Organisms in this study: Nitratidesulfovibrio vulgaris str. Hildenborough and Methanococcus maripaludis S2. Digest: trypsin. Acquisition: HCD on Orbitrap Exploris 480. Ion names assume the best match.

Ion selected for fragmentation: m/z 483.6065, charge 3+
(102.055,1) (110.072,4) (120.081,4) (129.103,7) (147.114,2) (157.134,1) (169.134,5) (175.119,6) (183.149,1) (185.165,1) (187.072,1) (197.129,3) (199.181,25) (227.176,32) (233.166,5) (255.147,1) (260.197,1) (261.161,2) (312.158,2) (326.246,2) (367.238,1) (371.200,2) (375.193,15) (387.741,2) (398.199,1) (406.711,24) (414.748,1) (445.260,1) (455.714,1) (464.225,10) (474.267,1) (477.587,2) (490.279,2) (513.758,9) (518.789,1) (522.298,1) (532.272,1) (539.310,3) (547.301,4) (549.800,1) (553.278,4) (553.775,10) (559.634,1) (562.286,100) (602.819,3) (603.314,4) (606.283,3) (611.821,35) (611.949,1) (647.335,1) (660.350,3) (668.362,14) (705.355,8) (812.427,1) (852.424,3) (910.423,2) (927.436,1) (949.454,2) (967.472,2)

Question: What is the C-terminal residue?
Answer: Arginine, written R.

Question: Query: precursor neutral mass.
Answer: Neutral mass = 3 × (m/z − 1.00728) = 1447.798 Da.

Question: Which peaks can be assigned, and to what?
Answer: y10^2 562.286; y11^2 611.821; b2 227.176; a2 199.181; y7^2 406.711; y10^3 375.193; y5 668.362; y10-17^2 553.775; y8^2 464.225; y9^2 513.758; y1 175.119; VP-28 internal 169.134; imm(H) 110.072; y11-17^2 603.314; y10-18^2 553.278; VP internal 197.129; y11-18^2 602.819; y8-17 910.423; b3 326.246; PVD internal 312.158; y7-17^2 398.199; imm(E) 102.055; y8 927.436; y8-17^2 455.714

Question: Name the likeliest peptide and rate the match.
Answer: ILVPVDGSEHARR
Match probability: 99%
Next best: -